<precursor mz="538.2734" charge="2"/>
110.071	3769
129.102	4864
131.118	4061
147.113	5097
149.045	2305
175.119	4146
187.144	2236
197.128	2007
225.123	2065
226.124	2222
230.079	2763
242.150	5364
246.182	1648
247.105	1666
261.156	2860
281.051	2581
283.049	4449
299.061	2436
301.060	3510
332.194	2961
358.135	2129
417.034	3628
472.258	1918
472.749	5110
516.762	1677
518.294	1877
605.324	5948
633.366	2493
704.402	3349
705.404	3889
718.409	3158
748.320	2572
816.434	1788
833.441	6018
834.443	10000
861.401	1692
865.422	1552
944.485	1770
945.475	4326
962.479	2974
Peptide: DNQLSSVANK
Confidence in the match: firm
Modified residues: none | Mass error: +1.6 ppm | Cleavages seen: 7 of 9 | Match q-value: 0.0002 | Source protein: Nucleolar and coiled-body phosphoprotein 1 (NOLC1, A0A3Q1MIW9) | Location: 87-96 | Observed mass: 1074.532 Da
Peak assignments:
110.071	3769 unassigned
129.102	4864 y1-H2O
131.118	4061 unassigned
147.113	5097 y1
149.045	2305 unassigned
175.119	4146 unassigned
187.144	2236 unassigned
197.128	2007 unassigned
225.123	2065 unassigned
226.124	2222 unassigned
230.079	2763 b2
242.150	5364 unassigned
246.182	1648 unassigned
247.105	1666 unassigned
261.156	2860 y2
281.051	2581 unassigned
283.049	4449 unassigned
299.061	2436 unassigned
301.060	3510 unassigned
332.194	2961 y3
358.135	2129 b3
417.034	3628 unassigned
472.258	1918 unassigned
472.749	5110 unassigned
516.762	1677 unassigned
518.294	1877 y5
605.324	5948 y6
633.366	2493 unassigned
704.402	3349 unassigned
705.404	3889 unassigned
718.409	3158 y7
748.320	2572 unassigned
816.434	1788 unassigned
833.441	6018 unassigned
834.443	10000 unassigned
861.401	1692 unassigned
865.422	1552 unassigned
944.485	1770 unassigned
945.475	4326 unassigned
962.479	2974 unassigned

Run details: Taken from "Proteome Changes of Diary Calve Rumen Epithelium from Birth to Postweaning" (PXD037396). Sample from Bos taurus. Recorded for this sample: strain: Holstein; material: rumen epithelium. Protein digestion was performed with trypsin. Recorded with HCD fragmentation (instrument: Q Exactive HF).